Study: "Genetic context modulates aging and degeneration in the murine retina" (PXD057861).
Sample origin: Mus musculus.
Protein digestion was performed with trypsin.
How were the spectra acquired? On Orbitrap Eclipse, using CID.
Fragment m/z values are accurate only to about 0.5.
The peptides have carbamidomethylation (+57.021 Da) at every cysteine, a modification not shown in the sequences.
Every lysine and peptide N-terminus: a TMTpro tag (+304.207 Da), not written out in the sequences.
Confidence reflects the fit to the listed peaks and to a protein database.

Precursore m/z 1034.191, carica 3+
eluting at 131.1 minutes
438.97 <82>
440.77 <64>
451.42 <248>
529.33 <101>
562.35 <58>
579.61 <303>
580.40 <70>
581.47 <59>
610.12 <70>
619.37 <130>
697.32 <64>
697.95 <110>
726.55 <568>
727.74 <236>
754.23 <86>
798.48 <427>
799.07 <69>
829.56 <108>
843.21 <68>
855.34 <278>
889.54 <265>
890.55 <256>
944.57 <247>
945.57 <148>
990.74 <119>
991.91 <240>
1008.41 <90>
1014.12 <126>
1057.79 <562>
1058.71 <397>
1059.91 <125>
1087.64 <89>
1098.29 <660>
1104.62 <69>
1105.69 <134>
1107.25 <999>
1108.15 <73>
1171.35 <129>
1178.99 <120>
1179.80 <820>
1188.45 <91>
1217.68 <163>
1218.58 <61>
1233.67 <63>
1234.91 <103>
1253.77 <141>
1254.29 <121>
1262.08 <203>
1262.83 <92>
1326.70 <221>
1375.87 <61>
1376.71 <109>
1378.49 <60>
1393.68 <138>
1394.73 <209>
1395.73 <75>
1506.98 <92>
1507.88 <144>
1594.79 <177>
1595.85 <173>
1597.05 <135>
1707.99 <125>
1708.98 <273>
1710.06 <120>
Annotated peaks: y1 = 451.42 | y2 = 579.61 | y3 = 726.55 | y4 = 889.54 | y6 = 1104.62 | y7 = 1233.67 | y8 = 1393.68 | y8^2 = 697.32 | y9^2 = 754.23 | b3 = 619.37 | b5 = 829.56 | b6 = 944.57 | b7 = 1057.79 | b7^2 = 529.33 | b8 = 1217.68 | b11 = 1594.79 | b12 = 1707.99 | b17^2 = 1188.45 | b18^2 = 1262.08 | y2-NH3 = 562.35 | y6-NH3 = 1087.64 | y8-H2O = 1375.87 | y8-NH3 = 1376.71 | y3 isotope = 727.74 | b6 isotope = 945.57 | b7 isotope = 1058.71 | b8 isotope = 1218.58 | b11 isotope = 1595.85
Peptide call: LSNPLDICYDVLCENTYFQK
Confidence: 99%
Competing matches: nothing close
Modifications: only the fixed ones
Chemical formula: C126[13C]14H216N28[15N]4O42S2
Theoretical neutral mass: 3099.5542 Da
Intensity explained: 42%
Bonds covered: 13 of 19
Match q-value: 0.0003
Taxon: Mus musculus
Observed mass: 3099.551 Da